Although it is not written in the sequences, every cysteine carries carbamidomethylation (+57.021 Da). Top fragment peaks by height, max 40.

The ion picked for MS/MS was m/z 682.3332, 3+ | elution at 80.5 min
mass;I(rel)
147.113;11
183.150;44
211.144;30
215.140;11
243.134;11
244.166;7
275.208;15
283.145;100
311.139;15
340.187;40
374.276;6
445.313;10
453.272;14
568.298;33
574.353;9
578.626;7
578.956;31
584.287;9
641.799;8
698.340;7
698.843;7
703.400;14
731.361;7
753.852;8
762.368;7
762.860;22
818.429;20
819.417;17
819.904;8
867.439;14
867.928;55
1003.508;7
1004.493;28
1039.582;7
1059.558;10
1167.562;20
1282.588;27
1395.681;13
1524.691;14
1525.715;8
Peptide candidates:
- FYPLEIDYGQ(deam)DEEAVKK: high
Formula: C94H137N19O32
Monoisotopic mass: 2043.9677 Da
Bonds covered: 13 of 16
From protein: Poly [ADP-ribose] polymerase 1 (PARP1, P09874)
Location: 638-654
Observed mass: 2043.978 Da
Stretches of unproven order: F1-Y2, P3-L4, G9-Q10
Peak identities: y1 at 147.113, y2 at 275.208, y3 at 374.276, y4 at 445.313, y5 at 574.353, y6 at 703.400, y7 at 818.429, y9 at 1004.493, y10 at 1167.562, y10++ at 584.287, y11 at 1282.588, y11++ at 641.799, y12 at 1395.681, y12++ at 698.340, y13 at 1524.691, y13++ at 762.860, y15++ at 867.928, y15+++ at 578.956, b2 at 311.139, y13-H2O++ at 753.852, a2 at 283.145, int(PL-CO) at 183.150, int(PL) at 211.144, int(LE-CO) at 215.140, int(LE) at 243.134, int(PLE) at 340.187, int(PLEI) at 453.272, int(PLEID) at 568.298, int(PLEIDY) at 731.361, y12++ 13C at 698.843

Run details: Material from Homo sapiens was analysed. Recorded for this sample: treatment: SP1 motif DNA; method: label-free; digestion: trypsin and LysC. The proteins underwent trypsin digestion. Fragmentation used: HCD.